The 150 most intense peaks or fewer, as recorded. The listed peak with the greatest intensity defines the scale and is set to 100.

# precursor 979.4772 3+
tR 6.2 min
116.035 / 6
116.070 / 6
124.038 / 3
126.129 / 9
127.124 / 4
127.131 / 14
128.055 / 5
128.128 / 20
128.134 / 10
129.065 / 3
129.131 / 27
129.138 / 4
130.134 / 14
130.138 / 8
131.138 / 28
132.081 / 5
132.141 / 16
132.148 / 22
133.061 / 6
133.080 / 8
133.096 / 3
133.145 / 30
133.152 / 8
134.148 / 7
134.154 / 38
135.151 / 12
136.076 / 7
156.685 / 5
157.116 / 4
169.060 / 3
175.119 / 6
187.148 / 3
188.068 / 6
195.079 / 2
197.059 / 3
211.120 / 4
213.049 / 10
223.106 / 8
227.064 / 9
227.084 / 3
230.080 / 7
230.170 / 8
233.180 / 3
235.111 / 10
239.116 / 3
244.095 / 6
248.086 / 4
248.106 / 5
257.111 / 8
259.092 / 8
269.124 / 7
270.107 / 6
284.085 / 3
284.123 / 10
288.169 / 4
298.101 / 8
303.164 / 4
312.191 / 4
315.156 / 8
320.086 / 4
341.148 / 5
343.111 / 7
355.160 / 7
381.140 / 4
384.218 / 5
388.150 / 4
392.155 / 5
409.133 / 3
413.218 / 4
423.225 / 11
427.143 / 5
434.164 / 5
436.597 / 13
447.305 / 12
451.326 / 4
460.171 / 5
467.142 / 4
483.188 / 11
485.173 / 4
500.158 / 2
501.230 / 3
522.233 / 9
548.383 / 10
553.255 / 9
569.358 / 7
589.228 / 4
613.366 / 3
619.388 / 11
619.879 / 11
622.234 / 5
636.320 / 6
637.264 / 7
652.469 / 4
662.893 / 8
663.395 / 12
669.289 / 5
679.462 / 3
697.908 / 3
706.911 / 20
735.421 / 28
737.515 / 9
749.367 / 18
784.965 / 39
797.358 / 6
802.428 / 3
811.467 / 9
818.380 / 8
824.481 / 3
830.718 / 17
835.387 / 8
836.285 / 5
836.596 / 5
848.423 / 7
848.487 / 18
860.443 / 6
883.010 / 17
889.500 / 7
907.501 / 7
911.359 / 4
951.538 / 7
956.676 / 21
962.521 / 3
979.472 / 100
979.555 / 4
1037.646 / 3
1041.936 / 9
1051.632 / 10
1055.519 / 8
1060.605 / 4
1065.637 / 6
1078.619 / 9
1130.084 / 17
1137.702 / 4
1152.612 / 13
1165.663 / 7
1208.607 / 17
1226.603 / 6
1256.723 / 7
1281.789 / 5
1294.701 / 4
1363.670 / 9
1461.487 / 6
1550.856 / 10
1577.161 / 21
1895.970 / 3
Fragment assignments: b1 +(+304.21)-K(+304.21) 737.515; b2 +V 836.596; b5 +SDV 1137.702; b5^2+ 569.358; b6^2+ +T 619.879; b7^2+ +S 663.395; b8^2+ +S 706.911; b9^2+ +G 735.421; b10^2+ +V 784.965; b16^2+ 1152.612; y1-17 116.035; y2-17 230.080; b8-18^2+ 697.908; b17-17^2+ 1208.607; p^3+ 979.472; reporter 126.129; reporter 127.124; reporter 127.131; reporter 128.128; reporter 128.134; reporter 129.131; reporter 129.138; reporter 130.134; reporter 130.138; reporter 131.138; reporter 132.141; reporter 132.148; reporter 133.145; reporter 133.152; reporter 134.148; reporter 134.154; reporter 135.151
Top candidate: (+304.21)-K(+304.21)VSDVTSSGVQSFDEEEGEANN
Chance of being right: 0.90
Calculated monoisotopic mass: 2935.4180 Da; Mass error: -2.8 ppm; Source protein: Protein FAM131B (FAM131B, Q86XD5); Position in protein: 311-332; Stretches of unproven order: S3-V5, Q11-E16, E17-N22

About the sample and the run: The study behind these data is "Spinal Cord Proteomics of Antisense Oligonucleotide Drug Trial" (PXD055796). The sample is from Homo sapiens. The sample: run type: fraction series; material: spinal cord tissue; extract: high-pH reversed-phase peptide fraction; fraction: 57. The peptides come from proteins digested with trypsin. Setup: Orbitrap Astral, HCD.